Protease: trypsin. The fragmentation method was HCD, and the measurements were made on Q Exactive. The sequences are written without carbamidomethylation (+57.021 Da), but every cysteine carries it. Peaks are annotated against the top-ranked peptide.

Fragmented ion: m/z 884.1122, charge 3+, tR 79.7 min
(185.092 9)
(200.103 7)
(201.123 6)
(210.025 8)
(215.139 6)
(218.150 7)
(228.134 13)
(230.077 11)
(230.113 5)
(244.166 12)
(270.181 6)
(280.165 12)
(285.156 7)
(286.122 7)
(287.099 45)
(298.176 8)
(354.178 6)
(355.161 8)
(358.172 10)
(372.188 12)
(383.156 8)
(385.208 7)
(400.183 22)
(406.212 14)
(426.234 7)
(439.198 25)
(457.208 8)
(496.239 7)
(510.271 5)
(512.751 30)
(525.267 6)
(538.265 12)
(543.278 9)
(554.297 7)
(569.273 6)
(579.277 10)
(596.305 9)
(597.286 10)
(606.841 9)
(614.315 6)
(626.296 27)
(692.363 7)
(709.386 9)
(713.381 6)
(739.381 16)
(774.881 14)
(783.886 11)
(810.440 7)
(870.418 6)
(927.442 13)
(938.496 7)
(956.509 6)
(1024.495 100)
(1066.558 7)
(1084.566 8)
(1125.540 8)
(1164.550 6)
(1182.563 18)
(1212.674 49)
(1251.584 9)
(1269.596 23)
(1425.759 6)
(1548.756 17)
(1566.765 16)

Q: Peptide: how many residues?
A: 27 residues in total.

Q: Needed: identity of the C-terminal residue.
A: The residue is lysine (K).

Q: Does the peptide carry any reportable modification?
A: No modifications to list.

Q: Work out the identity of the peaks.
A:
218.150,y2
406.212,y4
569.273,y5
626.296,y6
739.381,y7
870.418,y8
927.442,y9
1024.495,y10
512.751,y10^2
1125.540,y11
1182.563,y12
1269.596,y13
1566.765,y16
783.886,y16^2
230.077,b2
287.099,b3
400.183,b4
614.315,b6
956.509,b10
1084.566,b11
201.123,y2-NH3
1164.550,y12-H2O
1251.584,y13-H2O
1548.756,y16-H2O
774.881,y16-H2O^2
383.156,b4-NH3
496.239,b5-NH3
596.305,b6-H2O
597.286,b6-NH3
709.386,b7-H2O
810.440,b8-H2O
938.496,b10-H2O
1066.558,b11-H2O
372.188,a4
185.092,int PS
200.103,int AQ
215.139,int LT
230.113,int TGA
280.165,int PSL-H2O
285.156,int NGL
286.122,int PGM
298.176,int PSL
354.178,int GAQP
358.172,int TGAQ
385.208,int PSLS
426.234,int QPSL
543.278,int PSLSGT

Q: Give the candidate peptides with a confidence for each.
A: DNGLLTLTGAQPSLSGTPGMLGYGMAK [0.99]

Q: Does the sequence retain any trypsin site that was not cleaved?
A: Zero missed sites.

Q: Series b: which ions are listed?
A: b2, b3, b4, b6, b10 and b11.

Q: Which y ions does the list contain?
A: y2, y4, y5, y6, y7, y8, y9, y10, y11, y12, y13 and y16.